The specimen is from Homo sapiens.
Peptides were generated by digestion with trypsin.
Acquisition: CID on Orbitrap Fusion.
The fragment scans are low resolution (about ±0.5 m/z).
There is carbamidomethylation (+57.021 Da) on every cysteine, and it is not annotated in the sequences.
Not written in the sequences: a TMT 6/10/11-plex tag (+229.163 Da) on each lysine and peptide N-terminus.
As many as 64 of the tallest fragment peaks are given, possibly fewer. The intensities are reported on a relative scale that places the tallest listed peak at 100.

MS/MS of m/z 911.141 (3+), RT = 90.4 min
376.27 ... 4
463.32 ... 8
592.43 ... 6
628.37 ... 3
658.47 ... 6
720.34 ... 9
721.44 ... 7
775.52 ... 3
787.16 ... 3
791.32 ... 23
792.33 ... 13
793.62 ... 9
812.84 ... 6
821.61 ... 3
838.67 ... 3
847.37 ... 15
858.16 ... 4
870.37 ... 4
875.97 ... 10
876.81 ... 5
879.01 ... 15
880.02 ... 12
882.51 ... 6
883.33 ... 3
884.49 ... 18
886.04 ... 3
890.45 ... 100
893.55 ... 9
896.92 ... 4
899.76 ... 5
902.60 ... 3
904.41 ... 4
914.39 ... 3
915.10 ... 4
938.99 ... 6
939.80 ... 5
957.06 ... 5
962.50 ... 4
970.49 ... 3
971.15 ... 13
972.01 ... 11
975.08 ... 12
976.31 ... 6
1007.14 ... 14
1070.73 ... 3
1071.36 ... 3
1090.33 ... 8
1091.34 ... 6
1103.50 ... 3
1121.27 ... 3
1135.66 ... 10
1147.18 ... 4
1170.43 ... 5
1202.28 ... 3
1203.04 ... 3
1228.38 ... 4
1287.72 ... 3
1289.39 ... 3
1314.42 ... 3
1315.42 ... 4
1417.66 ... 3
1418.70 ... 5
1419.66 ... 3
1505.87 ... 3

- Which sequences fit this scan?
  VWIM[Oxidation]QNETGISHDAIAQESK
Confidence in the match: 99%

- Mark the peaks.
  y(1)+ (376.27) | y(2)+ (463.32) | y(3)+ (592.43) | b(3)+ (628.37) | y(4)+ (720.34) | b(4)+ (775.52) | y(5)+ (791.32) | y(5)+ isotope (792.33) | y(13)++ (793.62) | b(12)++ (821.61) | y(14)++ (858.16) | b(13)++ (879.01) | y(6)+ (904.41) | b(14)++ (914.39) | b(15)++ (971.15) | b(17)++ (1070.73) | y(19)++ (1202.28) | b(10)+ (1417.66)